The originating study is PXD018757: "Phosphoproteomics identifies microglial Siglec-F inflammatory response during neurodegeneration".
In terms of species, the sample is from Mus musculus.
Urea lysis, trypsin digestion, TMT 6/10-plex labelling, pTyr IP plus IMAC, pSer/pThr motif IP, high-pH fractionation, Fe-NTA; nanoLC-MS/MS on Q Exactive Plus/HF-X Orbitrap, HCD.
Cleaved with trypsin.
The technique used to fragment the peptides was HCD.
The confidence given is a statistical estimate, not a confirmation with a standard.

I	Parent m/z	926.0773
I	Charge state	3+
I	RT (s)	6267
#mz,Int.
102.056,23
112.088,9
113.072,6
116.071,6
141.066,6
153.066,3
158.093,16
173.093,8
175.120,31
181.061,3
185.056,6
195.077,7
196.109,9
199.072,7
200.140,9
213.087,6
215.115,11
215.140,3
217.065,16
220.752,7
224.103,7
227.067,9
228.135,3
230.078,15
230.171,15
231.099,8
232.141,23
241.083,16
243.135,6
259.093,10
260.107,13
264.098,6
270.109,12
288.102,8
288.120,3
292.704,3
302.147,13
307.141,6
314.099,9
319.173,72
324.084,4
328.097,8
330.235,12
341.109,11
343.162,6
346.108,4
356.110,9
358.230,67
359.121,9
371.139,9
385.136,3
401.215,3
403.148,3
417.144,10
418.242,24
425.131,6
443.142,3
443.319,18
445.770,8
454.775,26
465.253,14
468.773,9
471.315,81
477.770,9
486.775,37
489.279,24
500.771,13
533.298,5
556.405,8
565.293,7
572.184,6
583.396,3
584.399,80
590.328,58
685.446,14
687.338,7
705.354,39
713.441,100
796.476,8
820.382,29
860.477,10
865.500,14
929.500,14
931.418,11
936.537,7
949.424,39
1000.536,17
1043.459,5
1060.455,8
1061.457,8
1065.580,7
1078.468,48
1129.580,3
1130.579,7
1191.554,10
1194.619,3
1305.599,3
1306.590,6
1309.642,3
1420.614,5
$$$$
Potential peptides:
1) [TMT6plex]-QILEM[Oxidation]S[Phospho]AEEDNLEEDDTAVSGR, very high
Modifications: a TMT 6/10/11-plex tag on the N-terminus, oxidation on M5 and phosphorylation on S6
Calculated monoisotopic mass: 2775.1997 Da
Precursor error: +3.7 ppm
Explained intensity: 74%
Bond coverage: 18 of 21
Protein: Protein bassoon (Bsn, O88737)
Protein positions: 860-881
Organism: Mus musculus
Observed mass: 2775.210 Da
Matched peaks:
m/z 102.056: E immonium
m/z 112.088: R-NH3 immonium
m/z 158.093: y(1)-NH3
m/z 173.093: int. TA
m/z 175.120: y(1)
m/z 200.140: int. NL-CO
m/z 215.115: y(2)-NH3
m/z 215.140: int. LE-CO
m/z 228.135: int. NL
m/z 230.078: int. DN
m/z 230.171: cleaved tag
m/z 231.099: int. EE-CO
m/z 232.141: y(2)
m/z 241.083: int. EE-H2O
m/z 243.135: int. LE
m/z 259.093: int. EE
m/z 270.109: int. DTA-H2O
m/z 288.120: int. DTA
m/z 302.147: y(3)-NH3
m/z 319.173: y(3)
m/z 330.235: a(1)
m/z 341.109: int. EDN-H2O
m/z 343.162: int. DNL
m/z 358.230: b(1)
m/z 359.121: int. EDN
m/z 401.215: y(4)-NH3
m/z 403.148: int. DDTA
m/z 418.242: y(4)
m/z 443.319: a(2)
m/z 471.315: b(2)
m/z 489.279: y(5)
m/z 556.405: a(3)
m/z 584.399: b(3)
m/z 590.328: y(6)
m/z 685.446: a(4)
m/z 687.338: y(7)-H2O
m/z 705.354: y(7)
m/z 713.441: b(4)
m/z 796.476: b(5)-CH4SO
m/z 820.382: y(8)
m/z 860.477: b(5)
m/z 929.500: b(6)-H3PO4
m/z 931.418: y(9)-H2O
m/z 949.424: y(9)
m/z 1000.536: b(7)-H3PO4
m/z 1060.455: y(10)-H2O
m/z 1061.457: y(10)-H2O isotope
m/z 1078.468: y(10)
m/z 1129.580: b(8)-H3PO4
m/z 1191.554: y(11)
m/z 1305.599: y(12)
m/z 1420.614: y(13)